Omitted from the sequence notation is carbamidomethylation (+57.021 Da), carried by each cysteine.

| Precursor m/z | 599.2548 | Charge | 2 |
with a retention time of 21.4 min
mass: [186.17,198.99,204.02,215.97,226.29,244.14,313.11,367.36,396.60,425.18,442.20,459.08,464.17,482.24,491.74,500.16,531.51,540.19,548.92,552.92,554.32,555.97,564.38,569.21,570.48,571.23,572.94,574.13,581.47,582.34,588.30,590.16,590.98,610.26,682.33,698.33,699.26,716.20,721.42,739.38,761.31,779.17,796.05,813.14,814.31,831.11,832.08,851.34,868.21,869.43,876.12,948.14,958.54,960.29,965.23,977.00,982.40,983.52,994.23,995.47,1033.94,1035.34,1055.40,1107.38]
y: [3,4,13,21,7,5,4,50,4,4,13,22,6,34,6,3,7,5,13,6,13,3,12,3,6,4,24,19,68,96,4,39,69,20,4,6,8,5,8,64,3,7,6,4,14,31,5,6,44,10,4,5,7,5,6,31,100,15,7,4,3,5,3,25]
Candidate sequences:
#1 TNNEEQDYGK (0.99)
Calculated mass: 1196.4946 Da
Mass error: +0.4 ppm
Matched intensity: 54%
Bonds covered: 8 of 9
Organism: Nephila pilipes
Observed mass: 1196.495 Da
Residues the ladder does not order: G9-K10
Fragment ions: 204.02 -> y2, 367.36 -> y3, 482.24 -> y4, 610.26 -> y5, 739.38 -> y6, 868.21 -> y7, 982.40 -> y8, 491.74 -> y8^2, 548.92 -> y9^2, 215.97 -> b2, 459.08 -> b4, 588.30 -> b5, 716.20 -> b6, 831.11 -> b7, 994.23 -> b8, 186.17 -> y2-H2O, 464.17 -> y4-H2O, 851.34 -> y7-NH3, 965.23 -> y8-NH3, 198.99 -> b2-NH3, 313.11 -> b3-NH3, 442.20 -> b4-NH3, 698.33 -> b6-H2O, 699.26 -> b6-NH3, 813.14 -> b7-H2O, 814.31 -> b7-NH3, 590.16 -> precursor-H2O^2, 832.08 -> b7 iso1, 983.52 -> y8 iso1

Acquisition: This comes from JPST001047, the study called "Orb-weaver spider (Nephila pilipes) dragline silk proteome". Sample source (organism): Nephila pilipes. The sample: material: dragline silk. Digest: trypsin. What were the spectra measured on? LTQ Orbitrap. The fragment scans are low resolution (about ±0.5 m/z).